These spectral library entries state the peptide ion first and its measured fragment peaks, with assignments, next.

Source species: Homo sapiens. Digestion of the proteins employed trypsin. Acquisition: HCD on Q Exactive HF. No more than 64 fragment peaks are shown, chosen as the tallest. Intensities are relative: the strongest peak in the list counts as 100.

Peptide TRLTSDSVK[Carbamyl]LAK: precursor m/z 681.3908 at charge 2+
1215.675;5 b_11
1198.640;4 b_11-NH3
1190.678;3
1187.662;2
1172.655;5
1170.641;2
1144.642;7
1127.600;5 b_10-NH3
1116.634;5
1101.627;6
1099.609;3
1073.637;4
1061.614;3
1031.548;13 b_9
1014.520;10 b_9-NH3
988.541;16
877.473;35
860.446;30 b_8
859.464;3
832.448;9 a_8
822.409;2
761.377;9 b_7
743.365;2 b_7-H2O
688.433;2 y_6
674.346;19 b_6
672.877;27 precursor-NH3²⁺
659.887;100
659.351;3
650.883;7
645.432;4
637.874;4
595.841;3
586.836;9
572.831;2
560.278;5
551.317;11
542.312;8
537.317;2
530.291;3
516.280;4 b_9²⁺
507.766;4 b_9-NH3²⁺
502.333;2 y_4
459.329;4
385.059;2
383.059;2
381.061;3
357.063;4
355.065;4
353.067;4
351.071;2
331.234;20 y_3
258.154;3 b_2
241.130;7 b_2-NH3
225.513;3
218.150;30 y_2
201.124;2 y_2-NH3
200.139;6 y_2-H2O
155.118;3
147.113;22 y_1
136.075;2
130.086;10 y_1-NH3
129.102;42 y_1-H2O
127.087;25
110.071;2
Estimated probability: 90%